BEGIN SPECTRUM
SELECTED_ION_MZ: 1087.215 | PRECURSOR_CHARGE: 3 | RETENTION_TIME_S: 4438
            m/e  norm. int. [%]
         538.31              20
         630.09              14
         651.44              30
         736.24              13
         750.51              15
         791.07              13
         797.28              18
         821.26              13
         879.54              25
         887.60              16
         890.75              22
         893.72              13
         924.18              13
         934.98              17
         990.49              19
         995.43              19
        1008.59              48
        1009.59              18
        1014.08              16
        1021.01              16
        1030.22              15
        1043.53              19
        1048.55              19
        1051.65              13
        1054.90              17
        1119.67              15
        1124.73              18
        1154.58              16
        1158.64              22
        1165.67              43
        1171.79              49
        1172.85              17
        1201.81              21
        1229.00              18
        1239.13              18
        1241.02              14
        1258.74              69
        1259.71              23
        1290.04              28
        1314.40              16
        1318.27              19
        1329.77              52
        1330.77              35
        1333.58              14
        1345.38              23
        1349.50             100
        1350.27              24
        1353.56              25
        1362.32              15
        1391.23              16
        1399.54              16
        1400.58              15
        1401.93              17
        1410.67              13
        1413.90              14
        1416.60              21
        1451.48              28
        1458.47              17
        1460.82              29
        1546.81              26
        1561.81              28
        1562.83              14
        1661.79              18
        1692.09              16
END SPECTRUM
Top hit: GIEASHSDLGVVFTGVETMASYEEVLHLLR (prob. 0.99)
Mods: none | Chemical formula: C144H227N37O47S | Calculated mass: 3258.6231 Da | Matched intensity: 43% | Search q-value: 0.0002 | From protein: Calsyntenin-1 (Clstn1, Q9EPL2) | Position in protein: 747-776 | Observed mass: 3258.623 Da | Residues the ladder does not order: G1-S5, H6-S7, L9-V12, F13-T14, V16-E17, H27-R30
Peak annotations:
538.31	y4
630.09	y10^2+
651.44	y5
736.24	b15^2+
750.51	y6
797.28	b8
879.54	y7
924.18	y16^2+
1008.59	y8
1009.59	y8 iso1
1165.67	b12
1171.79	y9
1172.85	y9 iso1
1258.74	y10
1259.71	y10 iso1
1290.04	y23^2+
1329.77	y11
1330.77	y11 iso1
1401.93	y25^2+
1460.82	y12
1561.81	y13
1562.83	y13 iso1

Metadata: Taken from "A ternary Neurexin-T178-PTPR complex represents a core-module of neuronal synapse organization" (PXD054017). Organisms in this study: Mus musculus and Rattus norvegicus. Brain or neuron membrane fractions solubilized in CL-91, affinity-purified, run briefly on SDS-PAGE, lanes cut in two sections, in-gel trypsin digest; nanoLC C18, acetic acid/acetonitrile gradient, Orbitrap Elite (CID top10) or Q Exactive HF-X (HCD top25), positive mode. Sample details: material: brain membrane fraction; treatment: affinity purification with anti-NRX3; method: Orbitrap Elite, CID top10. The protease used was trypsin. Fragment masses are of low resolution, good to about 0.5 m/z.